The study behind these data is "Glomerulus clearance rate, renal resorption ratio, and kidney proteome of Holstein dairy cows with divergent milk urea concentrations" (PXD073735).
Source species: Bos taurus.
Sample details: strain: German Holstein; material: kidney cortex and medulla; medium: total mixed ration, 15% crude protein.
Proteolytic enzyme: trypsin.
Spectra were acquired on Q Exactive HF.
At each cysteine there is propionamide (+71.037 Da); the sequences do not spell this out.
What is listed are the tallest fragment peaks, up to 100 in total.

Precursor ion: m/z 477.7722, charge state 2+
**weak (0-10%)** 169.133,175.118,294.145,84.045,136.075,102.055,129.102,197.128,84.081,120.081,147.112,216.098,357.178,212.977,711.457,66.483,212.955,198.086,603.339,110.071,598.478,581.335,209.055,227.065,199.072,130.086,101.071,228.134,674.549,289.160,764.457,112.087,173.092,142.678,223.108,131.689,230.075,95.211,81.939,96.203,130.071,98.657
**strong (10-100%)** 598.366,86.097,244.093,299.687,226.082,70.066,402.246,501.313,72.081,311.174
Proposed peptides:
1. ENIPVINR, 0.99
Mods: none | Formula: C41H71N13O13 | Calculated monoisotopic mass: 953.5294 Da | Intensity explained: 79% | Backbone bonds with an ion: 6 of 7 | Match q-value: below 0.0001
Labelled peaks: 70.066 is imm. P, 72.081 is imm. V, 84.045 is imm. E-H2O, 86.097 is imm. L/I, 102.055 is a1, 112.087 is imm. R-NH3, 169.133 is PV-CO internal, 175.118 is y1, 197.128 is PV internal, 216.098 is a2, 226.082 is b2-H2O, 227.065 is b2-NH3, 228.134 is NI internal, 244.093 is b2, 289.160 is y2, 299.687 is y5^2+, 357.178 is b3, 402.246 is y3, 501.313 is y4, 581.335 is y5-NH3, 598.366 is y5, 711.457 is y6